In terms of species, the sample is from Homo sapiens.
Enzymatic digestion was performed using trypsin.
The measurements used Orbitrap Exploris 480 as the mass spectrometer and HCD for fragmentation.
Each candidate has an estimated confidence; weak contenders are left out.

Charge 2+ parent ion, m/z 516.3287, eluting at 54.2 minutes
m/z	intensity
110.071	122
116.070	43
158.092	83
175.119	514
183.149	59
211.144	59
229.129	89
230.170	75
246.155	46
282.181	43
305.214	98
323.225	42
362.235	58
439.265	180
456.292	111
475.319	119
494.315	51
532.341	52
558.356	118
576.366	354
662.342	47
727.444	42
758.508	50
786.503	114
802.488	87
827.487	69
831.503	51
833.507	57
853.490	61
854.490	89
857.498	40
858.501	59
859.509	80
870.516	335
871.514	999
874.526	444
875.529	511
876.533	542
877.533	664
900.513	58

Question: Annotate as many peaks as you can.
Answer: y1-NH3 = 158.092; y1 = 175.119; y2-NH3 = 229.129; y2 = 246.155; internal PLA = 282.181; intact tag = 305.214; b1 = 362.235; y4-NH3 = 439.265; y4 = 456.292; b2 = 475.319; b3-H2O = 558.356; b3 = 576.366; a5 = 758.508; b5 = 786.503

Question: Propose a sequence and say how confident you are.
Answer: (+304.21)-GLTPLAR
How sure: very high, 98%